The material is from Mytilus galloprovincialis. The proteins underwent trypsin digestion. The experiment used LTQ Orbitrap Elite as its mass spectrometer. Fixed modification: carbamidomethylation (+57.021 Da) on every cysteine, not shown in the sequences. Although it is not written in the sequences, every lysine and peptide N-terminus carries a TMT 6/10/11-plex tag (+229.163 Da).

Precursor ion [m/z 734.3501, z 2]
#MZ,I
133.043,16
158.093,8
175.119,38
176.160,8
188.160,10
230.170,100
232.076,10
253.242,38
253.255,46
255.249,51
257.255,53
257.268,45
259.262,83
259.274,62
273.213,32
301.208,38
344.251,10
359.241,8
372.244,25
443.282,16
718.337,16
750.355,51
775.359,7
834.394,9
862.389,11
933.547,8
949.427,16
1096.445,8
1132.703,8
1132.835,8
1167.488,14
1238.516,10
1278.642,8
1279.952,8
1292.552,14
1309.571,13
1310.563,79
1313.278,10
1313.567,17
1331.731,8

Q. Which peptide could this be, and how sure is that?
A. AAACDGSSCAIR, 0.99

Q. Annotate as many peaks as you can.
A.
175.119: y1+
359.241: y3+
750.355: y7+
1096.445: y10+
1167.488: y11+
301.208: b1+
372.244: b2+
443.282: b3+
718.337: b5+
775.359: b6+
862.389: b7+
949.427: b8+
158.093: y1-NH3+
273.213: a1+
344.251: a2+
834.394: a7+
133.043: Imm-C(cam)
230.170: cleaved tag

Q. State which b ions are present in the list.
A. b1, b2, b3, b5, b6, b7 and b8.

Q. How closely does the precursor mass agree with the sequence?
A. Against the calculated m/z of 734.3477, the error is +3.2 ppm.